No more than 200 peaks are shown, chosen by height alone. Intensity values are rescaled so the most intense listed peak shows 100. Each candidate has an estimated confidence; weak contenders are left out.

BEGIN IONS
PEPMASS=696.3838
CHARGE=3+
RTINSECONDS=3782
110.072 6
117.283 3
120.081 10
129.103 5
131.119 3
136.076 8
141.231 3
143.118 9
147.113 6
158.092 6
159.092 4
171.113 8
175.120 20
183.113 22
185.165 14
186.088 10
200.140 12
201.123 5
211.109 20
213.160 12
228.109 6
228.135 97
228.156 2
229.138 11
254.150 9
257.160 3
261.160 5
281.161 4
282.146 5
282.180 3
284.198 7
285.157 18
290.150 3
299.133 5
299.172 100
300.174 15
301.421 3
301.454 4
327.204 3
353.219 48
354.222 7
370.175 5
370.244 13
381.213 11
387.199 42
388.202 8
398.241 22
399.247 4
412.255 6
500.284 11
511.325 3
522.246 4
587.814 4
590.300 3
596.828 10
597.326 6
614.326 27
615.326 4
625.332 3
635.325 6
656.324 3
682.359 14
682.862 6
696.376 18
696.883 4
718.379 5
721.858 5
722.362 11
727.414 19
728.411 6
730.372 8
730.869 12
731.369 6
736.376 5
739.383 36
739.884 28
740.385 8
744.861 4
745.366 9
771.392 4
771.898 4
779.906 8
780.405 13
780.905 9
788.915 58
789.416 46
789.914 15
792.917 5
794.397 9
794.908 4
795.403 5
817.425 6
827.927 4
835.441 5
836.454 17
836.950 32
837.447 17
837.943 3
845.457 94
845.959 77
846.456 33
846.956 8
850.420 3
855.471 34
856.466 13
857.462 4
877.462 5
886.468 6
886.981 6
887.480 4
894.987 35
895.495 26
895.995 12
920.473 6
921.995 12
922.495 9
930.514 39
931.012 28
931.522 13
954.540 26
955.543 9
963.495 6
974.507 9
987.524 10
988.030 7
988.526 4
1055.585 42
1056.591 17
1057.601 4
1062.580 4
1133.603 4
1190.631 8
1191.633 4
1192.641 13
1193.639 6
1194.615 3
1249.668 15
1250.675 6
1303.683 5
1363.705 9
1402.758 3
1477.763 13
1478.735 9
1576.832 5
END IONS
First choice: LNAVIVNNGHTVQINLPDR
Posterior probability: 99%
Modified residues: none | Molecular formula: C90H151N29O28 | Precursor mass error: +0.6 ppm | Intensity explained: 81% | Cleavages seen: 18 of 18 | Protein: Carbonic anhydrase (ca4b, Q6DBS1) | Species: Danio rerio | Precursor neutral mass: 2086.130 Da
Ion assignments:
- y1, 175.120
- y2, 290.150
- y3, 387.199
- y4, 500.284
- y5, 614.326
- y6, 727.414
- y7, 855.471
- y8, 954.540
- y9, 1055.585
- y10, 1192.641
- y10 2+, 596.828
- y11, 1249.668
- y11 2+, 625.332
- y12, 1363.705
- y12 2+, 682.359
- y13, 1477.763
- y13 2+, 739.383
- y14, 1576.832
- y14 2+, 788.915
- y15 2+, 845.457
- y16 2+, 894.987
- y17 2+, 930.514
- y18 2+, 987.524
- b2, 228.135
- b3, 299.172
- b4, 398.241
- b5, 511.325
- b11, 1133.603
- y1-NH3, 158.092
- y3-NH3, 370.175
- y10-H2O 2+, 587.814
- y13-H2O 2+, 730.372
- y13-NH3 2+, 730.869
- y14-H2O 2+, 779.906
- y14-NH3 2+, 780.405
- y15-H2O 2+, 836.454
- y15-NH3 2+, 836.950
- y16-NH3 2+, 886.468
- y17-NH3 2+, 921.995
- b2-NH3, 211.109
- b3-H2O, 281.161
- b3-NH3, 282.146
- b4-NH3, 381.213
- a2, 200.140
- a4, 370.244
- internal-AV-CO, 143.118
- internal-AV, 171.113
- internal-TV-H2O, 183.113
- internal-VI-CO, 185.165
- internal-NA, 186.088
- internal-TV, 201.123
- internal-VI, 213.160
- internal-AVI, 284.198
- internal-NAV, 285.157
- internal-IVN, 327.204
- immonium H, 110.072
- b2 iso1, 229.138
- b3 iso1, 300.174
- y3 iso1, 388.202
- b4 iso1, 399.247
- y10 2+ iso1, 597.326
- y5 iso1, 615.326
- y12 2+ iso1, 682.862
- y6 iso1, 728.411
- y13-NH3 2+ iso1, 731.369
- y13 2+ iso1, 739.884
- y13 2+ iso2, 740.385
- y14-NH3 2+ iso1, 780.905
- y14 2+ iso1, 789.416
- y14 2+ iso2, 789.914
- y15-NH3 2+ iso1, 837.447
- y15-NH3 2+ iso2, 837.943
- y15 2+ iso1, 845.959
- y15 2+ iso2, 846.456
- y15 2+ iso3, 846.956
- y16 2+ iso1, 895.495
- y16 2+ iso2, 895.995
- y17-NH3 2+ iso1, 922.495
- y17 2+ iso1, 931.012
- y17 2+ iso2, 931.522
- y8 iso1, 955.543
- y18 2+ iso1, 988.030
- y18 2+ iso2, 988.526
- y9 iso1, 1056.591
- y9 iso2, 1057.601
- y10 iso1, 1193.639
- y11 iso1, 1250.675

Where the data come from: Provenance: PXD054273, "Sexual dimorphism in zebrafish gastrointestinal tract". Organism(s): Danio rerio. Label-free proteomics of the zebrafish gastrointestinal tract to identify proteins underlying sexual dimorphism in digestion, absorption and drug metabolism. Protease: trypsin. Setup: Q Exactive HF, HCD.